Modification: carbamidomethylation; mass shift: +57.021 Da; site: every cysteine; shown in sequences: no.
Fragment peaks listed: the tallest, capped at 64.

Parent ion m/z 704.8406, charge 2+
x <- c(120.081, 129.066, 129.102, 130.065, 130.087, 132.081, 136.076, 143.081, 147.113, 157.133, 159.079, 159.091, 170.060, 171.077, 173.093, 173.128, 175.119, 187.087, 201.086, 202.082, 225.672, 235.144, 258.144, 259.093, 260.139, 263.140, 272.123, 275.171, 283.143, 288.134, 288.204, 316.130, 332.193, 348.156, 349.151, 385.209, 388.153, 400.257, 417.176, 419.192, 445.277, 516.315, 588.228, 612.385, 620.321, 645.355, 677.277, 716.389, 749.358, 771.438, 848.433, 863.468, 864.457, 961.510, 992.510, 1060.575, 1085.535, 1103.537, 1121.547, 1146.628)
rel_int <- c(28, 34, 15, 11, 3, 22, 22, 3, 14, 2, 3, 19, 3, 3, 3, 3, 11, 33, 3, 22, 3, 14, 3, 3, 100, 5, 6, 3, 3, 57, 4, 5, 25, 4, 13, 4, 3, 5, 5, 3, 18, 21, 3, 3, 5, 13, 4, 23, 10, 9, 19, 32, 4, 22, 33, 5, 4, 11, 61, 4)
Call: TWEEFAEALGQK
Conf.: 0.99
Other contenders: nothing close
Modifications: none
Precursor mass error: -0.3 ppm
Backbone bonds with an ion: 10 of 11
Protein: proline--tRNA ligase (LOC101260238, A0A3Q7HT73)
Protein positions: 441-452
Residues whose order the peaks leave open: T1-W2
Peak labels: imm F = 120.08 | y1-H2O = 129.10 | y1-NH3 = 130.09 | y1 = 147.11 | imm W = 159.09 | internal AE-CO = 173.09 | internal AE = 201.09 | y2-NH3 = 258.14 | internal EE = 259.09 | a2 = 260.14 | internal AEA = 272.12 | y2 = 275.17 | b2 = 288.13 | internal WE = 316.13 | y3 = 332.19 | internal EFA = 348.16 | internal AEAL = 385.21 | b3 = 417.18 | internal FAEA = 419.19 | y4 = 445.28 | y5 = 516.32 | y6 = 645.36 | y7 = 716.39 | y8 = 863.47 | y9 = 992.51 | y10-H2O = 1103.54 | y10 = 1121.55
Further peaks fit a co-eluting peptide: SNFVLVEIACTR (2+), giving y1 = 175.12 | b2 = 202.08 | b3 = 349.15 | y5 = 620.32 | y6 = 749.36 | y7 = 848.43 | y8 = 961.51 | y9 = 1060.58

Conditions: Taxonomy: Solanum lycopersicum. Sample details: strain: Micro-Tom; material: stamens from 10 mm floral buds. Proteolysis: trypsin. The instrument was Q Exactive.